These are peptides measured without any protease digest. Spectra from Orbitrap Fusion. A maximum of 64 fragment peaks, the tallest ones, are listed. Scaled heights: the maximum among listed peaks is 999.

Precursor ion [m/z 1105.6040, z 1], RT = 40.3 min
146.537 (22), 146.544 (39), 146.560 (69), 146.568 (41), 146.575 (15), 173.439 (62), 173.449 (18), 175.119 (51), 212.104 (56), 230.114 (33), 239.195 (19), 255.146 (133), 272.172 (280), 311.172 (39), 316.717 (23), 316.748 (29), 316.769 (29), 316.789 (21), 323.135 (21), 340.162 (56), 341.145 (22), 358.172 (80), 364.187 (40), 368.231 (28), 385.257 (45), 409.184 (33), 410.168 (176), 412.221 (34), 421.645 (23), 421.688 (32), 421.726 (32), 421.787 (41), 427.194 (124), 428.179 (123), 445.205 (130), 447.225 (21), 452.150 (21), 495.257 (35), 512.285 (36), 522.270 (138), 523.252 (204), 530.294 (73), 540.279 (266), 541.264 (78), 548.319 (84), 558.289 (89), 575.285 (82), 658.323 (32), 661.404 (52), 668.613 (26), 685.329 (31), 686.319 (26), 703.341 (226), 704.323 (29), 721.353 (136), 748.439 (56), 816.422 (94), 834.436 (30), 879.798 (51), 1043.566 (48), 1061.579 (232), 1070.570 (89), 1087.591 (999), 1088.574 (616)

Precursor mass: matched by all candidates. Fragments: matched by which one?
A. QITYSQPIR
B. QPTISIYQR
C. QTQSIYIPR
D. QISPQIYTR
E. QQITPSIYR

Candidate C. b and y ion matches: 3 for A, 1 for B, 12 for C, 1 for D and 1 for E.

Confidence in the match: 0.99
Peaks accounted for: y1 = 175.119, b2 = 230.114, y2 = 272.172, b3 = 358.172, internal SIY = 364.187, y3 = 385.257, b4-H2O = 427.194, b4-NH3 = 428.179, b4 = 445.205, a5 = 530.294, b5-H2O = 540.279, b5-NH3 = 541.264, y4 = 548.319, b5 = 558.289, y5 = 661.404, b6-H2O = 703.341, b6-NH3 = 704.323, b6 = 721.353, y6 = 748.439, b7-H2O = 816.422, b7 = 834.436, p-H2O = 1087.591, p-NH3 = 1088.574